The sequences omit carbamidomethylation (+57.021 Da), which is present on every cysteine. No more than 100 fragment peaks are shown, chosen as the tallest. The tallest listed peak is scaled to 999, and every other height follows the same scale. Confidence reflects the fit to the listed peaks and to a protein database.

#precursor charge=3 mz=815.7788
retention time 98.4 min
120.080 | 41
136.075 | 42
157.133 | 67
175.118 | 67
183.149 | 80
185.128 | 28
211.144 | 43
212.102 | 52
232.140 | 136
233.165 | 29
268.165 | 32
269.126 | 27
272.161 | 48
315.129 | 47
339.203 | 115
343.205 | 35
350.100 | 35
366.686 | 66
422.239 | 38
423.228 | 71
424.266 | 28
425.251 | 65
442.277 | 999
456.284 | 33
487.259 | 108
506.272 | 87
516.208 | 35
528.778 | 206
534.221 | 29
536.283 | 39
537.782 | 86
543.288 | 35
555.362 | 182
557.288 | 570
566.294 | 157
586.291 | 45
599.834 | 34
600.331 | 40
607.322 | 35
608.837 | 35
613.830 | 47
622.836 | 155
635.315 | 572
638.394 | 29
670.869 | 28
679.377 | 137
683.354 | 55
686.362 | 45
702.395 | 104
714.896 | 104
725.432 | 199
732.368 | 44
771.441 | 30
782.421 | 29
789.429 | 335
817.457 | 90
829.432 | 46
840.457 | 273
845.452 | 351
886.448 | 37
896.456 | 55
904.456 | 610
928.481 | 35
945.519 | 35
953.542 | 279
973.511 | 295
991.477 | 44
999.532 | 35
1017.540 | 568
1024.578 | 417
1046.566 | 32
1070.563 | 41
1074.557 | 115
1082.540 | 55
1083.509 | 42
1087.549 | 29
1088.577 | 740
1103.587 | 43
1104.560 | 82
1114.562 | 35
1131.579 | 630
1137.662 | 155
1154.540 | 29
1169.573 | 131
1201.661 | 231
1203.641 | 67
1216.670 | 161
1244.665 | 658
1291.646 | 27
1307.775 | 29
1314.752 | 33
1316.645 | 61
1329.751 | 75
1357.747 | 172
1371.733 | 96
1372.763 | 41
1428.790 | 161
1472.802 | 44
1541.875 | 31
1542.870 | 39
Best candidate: RSVYEPLQTGLIAIDSM[+15.9949]IPIGR (prob. 0.99)
Modified residues: oxidation on M17 | Elemental formula: C108H181N29O33S | Precursor mass error: +2.0 ppm | Share of listed intensity explained: 89% | Measured neutral mass: 2444.315 Da | Order taken from the database: R1-V3, P19-I20
Peak assignments:
442.28  y4
1088.58  y10
1244.67  b11
1131.58  b10
904.46  y8
635.32  b5
557.29  b10-H2O++
1017.54  y9
1024.58  y10-CH4SO
845.45  b7
789.43  y7
973.51  b8
953.54  y9-CH4SO
840.46  y8-CH4SO
1201.66  y11
528.78  b9-H2O++
725.43  y7-CH4SO
555.36  y5
1357.75  b12
1216.67  a11
1428.79  b13
566.29  b10++
622.84  b11++
1137.66  y11-CH4SO
679.38  b12++
232.14  y2
339.20  int. PLQ
1074.56  b9
487.26  b8++
702.40  y6
714.90  b13++
817.46  a7
506.27  b4
537.78  b9++
183.15  int. PL-CO
1329.75  a12
423.23  b7++
175.12  y1
157.13  int. IA-CO
366.69  b6++
425.25  y4-NH3
272.16  int. TGL
613.83  b11-H2O++
732.37  b6
1472.80  y14
1103.59  a10
211.14  int. PL
136.08  Imm-Y
1070.56  y10-H2O
536.28  y10-NH3++
1542.87  b14 isotope
886.45  y8-H2O
350.10  int. DSM[+15.9949]
343.21  b3
999.53  y9-H2O
607.32  a5
1114.56  b10-NH3
945.52  a8
1314.75  y12
268.17  int. PIG
1046.57  a9
1541.88  b14
771.44  b14++
638.39  y6-CH4SO
1307.78  y13-CH4SO
185.13  int. IA
670.87  b12-NH3++
424.27  y4-H2O

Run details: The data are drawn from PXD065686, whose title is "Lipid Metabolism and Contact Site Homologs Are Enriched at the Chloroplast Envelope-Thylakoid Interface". The biological source of the sample is Lathyrus oleraceus. Conditions of this sample: material: chloroplast membrane fraction; extract: sucrose gradient membrane fraction, in-gel tryptic digest. Cleavage enzyme: trypsin. Instrument for these spectra: Orbitrap Eclipse.